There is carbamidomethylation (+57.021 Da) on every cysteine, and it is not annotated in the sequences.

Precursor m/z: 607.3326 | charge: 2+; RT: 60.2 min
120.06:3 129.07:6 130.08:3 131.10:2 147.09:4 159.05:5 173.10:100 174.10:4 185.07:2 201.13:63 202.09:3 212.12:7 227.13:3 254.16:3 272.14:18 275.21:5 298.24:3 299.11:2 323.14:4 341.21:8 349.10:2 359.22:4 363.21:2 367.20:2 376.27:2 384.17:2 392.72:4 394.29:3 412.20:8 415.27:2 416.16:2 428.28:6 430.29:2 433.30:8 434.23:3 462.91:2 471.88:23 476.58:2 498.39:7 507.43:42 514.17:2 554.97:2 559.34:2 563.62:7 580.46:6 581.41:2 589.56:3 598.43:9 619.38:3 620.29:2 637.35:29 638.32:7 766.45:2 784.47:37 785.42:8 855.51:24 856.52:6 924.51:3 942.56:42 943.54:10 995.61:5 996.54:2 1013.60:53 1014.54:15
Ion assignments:
147.09: y1 +K
275.21: y2 +K
376.27: y3 +T
433.30: y4 +G
580.46: y5 +F
637.35: y6 +G
784.47: y7 +F
392.72: y7(2+)
855.51: y8 +A
428.28: y8(2+)
942.56: y9 +S
471.88: y9(2+)
1013.60: y10 +A
507.43: y10(2+)
201.13: b2 +SL
272.14: b3 +A
430.29: b5 +SA
415.27: y4-H2O
619.38: y6-H2O
766.45: y7-H2O
924.51: y9-H2O
995.61: y10-H2O
254.16: b3-H2O
341.21: b4-H2O
412.20: b5-H2O
559.34: b6-H2O
173.10: a2
598.43: precursor-H2O(2+)
120.06: immonium F
434.23: y4 M+1
581.41: y5 M+1
638.32: y6 M+1
785.42: y7 M+1
856.52: y8 M+1
943.54: y9 M+1
1014.54: y10 M+1
Top candidate: SLASAFGFGTKK [99%]
Elemental formula: C56H88N14O16
Intensity explained: 86%
Backbone bonds with an ion: 10 of 11
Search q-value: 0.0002

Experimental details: Species listed for the study: Rhizobium sp. Leaf68 and Sphingomonas sp. Leaf257. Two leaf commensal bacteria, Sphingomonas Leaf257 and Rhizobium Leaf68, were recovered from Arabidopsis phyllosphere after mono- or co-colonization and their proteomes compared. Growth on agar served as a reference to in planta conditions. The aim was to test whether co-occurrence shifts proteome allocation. Cell pellets lysed in urea with sonication, reduced, alkylated, trypsin digested, C18 desalted; analysed by nanoUPLC on Orbitrap Fusion Tribrid, 3% ACN/0.1% FA resolubilization. For digestion, trypsin was used. How were the spectra acquired? On Orbitrap Fusion, using HCD. Fragment tolerance: 0.5 m/z.